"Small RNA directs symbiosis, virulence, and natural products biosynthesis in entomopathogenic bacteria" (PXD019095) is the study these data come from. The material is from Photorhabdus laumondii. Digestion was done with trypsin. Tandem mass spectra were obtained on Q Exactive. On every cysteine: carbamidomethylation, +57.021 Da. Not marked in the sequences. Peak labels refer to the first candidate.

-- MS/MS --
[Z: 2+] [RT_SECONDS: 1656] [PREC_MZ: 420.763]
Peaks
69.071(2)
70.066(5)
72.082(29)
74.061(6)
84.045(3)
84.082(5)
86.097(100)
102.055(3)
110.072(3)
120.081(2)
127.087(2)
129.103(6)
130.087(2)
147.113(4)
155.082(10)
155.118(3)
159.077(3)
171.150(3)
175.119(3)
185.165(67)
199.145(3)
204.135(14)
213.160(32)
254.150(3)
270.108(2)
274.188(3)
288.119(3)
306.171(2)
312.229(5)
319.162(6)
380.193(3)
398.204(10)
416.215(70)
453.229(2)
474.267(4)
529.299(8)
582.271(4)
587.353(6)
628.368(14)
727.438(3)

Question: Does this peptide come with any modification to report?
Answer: Yes, it bears deamidation on N6.

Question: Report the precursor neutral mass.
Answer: That works out to 839.511 Da: (m/z − 1.00728) × 2.

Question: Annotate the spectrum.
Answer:
147.113,y1+
204.135,y2+
319.162,y3+
416.215,y4+
529.299,y5+
628.368,y6+
727.438,y7+
213.160,b2+
312.229,b3+
129.103,y1-H2O+
130.087,y1-NH3+
398.204,y4-H2O+
306.171,y6-NH3++
185.165,a2+
171.150,internal VV-CO
199.145,internal VV
270.108,internal PN[Deamidated]G
70.066,immonium P
72.082,immonium V
84.082,immonium K-NH3
86.097,immonium L/I

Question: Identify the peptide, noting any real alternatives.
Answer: IVVIPN[Deamidated]GK
Confidence: confident, 99%